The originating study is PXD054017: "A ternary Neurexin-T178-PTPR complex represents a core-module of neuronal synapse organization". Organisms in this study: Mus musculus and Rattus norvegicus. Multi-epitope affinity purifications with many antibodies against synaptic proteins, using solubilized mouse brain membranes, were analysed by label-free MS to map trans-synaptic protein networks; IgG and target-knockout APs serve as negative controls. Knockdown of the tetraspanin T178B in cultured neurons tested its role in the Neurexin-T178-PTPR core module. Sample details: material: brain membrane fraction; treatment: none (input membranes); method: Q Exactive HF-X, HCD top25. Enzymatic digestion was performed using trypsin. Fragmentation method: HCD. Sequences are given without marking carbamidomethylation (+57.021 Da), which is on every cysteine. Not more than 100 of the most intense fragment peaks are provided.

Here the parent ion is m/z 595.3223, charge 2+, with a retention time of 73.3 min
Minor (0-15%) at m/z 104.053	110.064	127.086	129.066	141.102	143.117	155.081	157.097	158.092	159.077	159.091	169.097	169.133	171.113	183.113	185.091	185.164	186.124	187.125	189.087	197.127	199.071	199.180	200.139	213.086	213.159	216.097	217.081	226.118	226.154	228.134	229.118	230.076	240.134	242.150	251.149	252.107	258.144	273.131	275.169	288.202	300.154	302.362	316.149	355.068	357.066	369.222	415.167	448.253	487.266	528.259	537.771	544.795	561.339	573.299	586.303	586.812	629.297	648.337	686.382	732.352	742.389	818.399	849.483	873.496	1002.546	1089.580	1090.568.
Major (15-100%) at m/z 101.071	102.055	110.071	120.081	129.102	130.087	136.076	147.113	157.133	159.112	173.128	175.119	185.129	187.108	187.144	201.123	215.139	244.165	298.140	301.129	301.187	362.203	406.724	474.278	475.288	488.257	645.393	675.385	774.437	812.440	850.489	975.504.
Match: TLYHNLFGPK, near certain, 99%
Elemental formula: C57H84N14O14; Calculated monoisotopic mass: 1188.6291 Da; Error: +0.8 ppm; Matched intensity: 52%; Neutral mass: 1188.630 Da; Order not fixed by the main ion series: none
Ion assignments: imm H (110.071), imm F (120.081), int. GP-28 (127.086), y1-18 (129.102), y1-17 (130.087), imm Y (136.076), y1 (147.113), int. GP (155.081), a2 (187.144), b2-18 (197.127), int. NL-28 (200.139), b2 (215.139), y2-18 (226.154), int. NL (228.134), y2 (244.165), int. HN (252.107), int. YH-28 (273.131), int. YH (301.129), y3 (301.187), y7(2+) (406.724), int. YHN (415.167), y4 (448.253), y8(2+) (488.257), int. LYHN (528.259), y9(2+) (544.795), y5 (561.339), parent-17(2+) (586.812), b5 (629.297), y6 (675.385), b6 (742.389), y7 (812.440), y8 (975.504)
Likely also present: VSEVEAVLSQK (2+, m/z 594.83): b2 (187.108), y2 (275.169), b3 (316.149), y3 (362.203), y4 (475.288), y6 (645.393), y7 (774.437), y8 (873.496), y9 (1002.546), y10 (1089.580)